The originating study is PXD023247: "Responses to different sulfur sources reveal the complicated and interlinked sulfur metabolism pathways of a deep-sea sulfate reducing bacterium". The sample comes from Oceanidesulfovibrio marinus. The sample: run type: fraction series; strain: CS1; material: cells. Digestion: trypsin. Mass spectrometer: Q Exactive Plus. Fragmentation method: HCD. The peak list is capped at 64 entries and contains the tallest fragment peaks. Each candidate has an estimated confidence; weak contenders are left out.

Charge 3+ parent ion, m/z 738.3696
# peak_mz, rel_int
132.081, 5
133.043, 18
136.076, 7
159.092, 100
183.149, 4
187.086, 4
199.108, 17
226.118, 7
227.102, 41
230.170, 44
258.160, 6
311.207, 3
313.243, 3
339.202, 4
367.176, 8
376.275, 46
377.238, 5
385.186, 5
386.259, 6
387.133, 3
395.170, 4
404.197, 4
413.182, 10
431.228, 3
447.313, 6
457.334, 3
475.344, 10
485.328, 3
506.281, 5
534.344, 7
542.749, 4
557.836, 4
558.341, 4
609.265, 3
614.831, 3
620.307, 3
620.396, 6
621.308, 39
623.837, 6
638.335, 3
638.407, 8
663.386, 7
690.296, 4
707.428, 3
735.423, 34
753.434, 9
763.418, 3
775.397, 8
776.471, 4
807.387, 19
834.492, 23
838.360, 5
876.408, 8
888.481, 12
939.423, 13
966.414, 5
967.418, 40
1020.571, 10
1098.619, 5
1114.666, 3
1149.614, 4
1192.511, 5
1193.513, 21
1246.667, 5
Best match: (+229.16)-FEDWC(+57.02)PEWVD(-18.01)YVK(+229.16)
Confidence: 85%
Not ruled out: another sequence or form, probability 15%
Modified residues: a TMT 6/10/11-plex tag on the N-terminus, carbamidomethylation on C5, dehydration on D10 and a TMT 6/10/11-plex tag on K13
Formula: C100[13C]8H147N19[15N]2O27S
Precursor mass error: +7.4 ppm
Protein's organism: Oceanidesulfovibrio marinus
Measured neutral mass: 2212.087 Da
Assignments:
- 133.043: imm. C(cam)
- 136.076: imm. Y
- 159.092: imm. W
- 199.108: int(PE-CO)
- 227.102: int(PE)
- 230.170: cleaved tag
- 376.275: y1
- 377.238: b1
- 387.133: int(C(+57.02)PE)
- 395.170: int(PEW-H2O)
- 413.182: int(PEW)
- 457.334: y2-H2O
- 475.344: y2
- 506.281: b2
- 609.265: int(PEWVD(-18.01))
- 614.831: y8-H2O^2+
- 620.396: y3-H2O
- 621.308: b3
- 623.837: y8^2+
- 638.407: y3
- 735.423: y4
- 807.387: b4
- 834.492: y5
- 939.423: a5
- 967.418: b5
- 1020.571: y6
- 1149.614: y7
- 1193.513: b7
- 1246.667: y8